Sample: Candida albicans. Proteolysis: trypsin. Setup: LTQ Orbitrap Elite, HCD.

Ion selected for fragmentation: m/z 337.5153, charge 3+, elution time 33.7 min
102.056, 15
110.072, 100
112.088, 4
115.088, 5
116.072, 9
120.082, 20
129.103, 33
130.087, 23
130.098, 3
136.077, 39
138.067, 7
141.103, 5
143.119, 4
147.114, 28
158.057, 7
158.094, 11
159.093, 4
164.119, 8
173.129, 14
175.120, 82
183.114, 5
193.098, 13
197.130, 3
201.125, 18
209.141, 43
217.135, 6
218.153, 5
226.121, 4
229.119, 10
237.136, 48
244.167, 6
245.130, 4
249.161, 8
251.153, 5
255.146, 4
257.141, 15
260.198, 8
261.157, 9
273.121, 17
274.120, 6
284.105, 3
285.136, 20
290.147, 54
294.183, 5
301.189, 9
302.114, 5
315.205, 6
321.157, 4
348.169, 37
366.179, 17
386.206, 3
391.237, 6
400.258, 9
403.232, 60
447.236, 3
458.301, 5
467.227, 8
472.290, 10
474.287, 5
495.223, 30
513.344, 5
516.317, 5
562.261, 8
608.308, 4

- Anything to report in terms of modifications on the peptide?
  No, none to report.

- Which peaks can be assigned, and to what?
  175.120,y1 +R
290.147,y2 +D
403.232,y3 +I
516.317,y4 +L
237.136,b2 +HV
366.179,b3 +E
495.223,b4 +E
608.308,b5 +L
158.094,y1-NH3
273.121,y2-NH3
386.206,y3-NH3
348.169,b3-H2O
209.141,a2
467.227,a4
201.125,int(VE-CO)
229.119,int(VE)
102.056,immonium E
110.072,immonium H
112.088,immonium R-NH3

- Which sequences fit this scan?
  HVEELIDR [99%]

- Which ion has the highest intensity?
  m/z 110.072 represents immonium H, namely the immonium ion of histidine.

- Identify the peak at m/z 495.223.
  What appears at m/z 495.223 is b4, namely the first 4 residues (HVEE), charge 1+.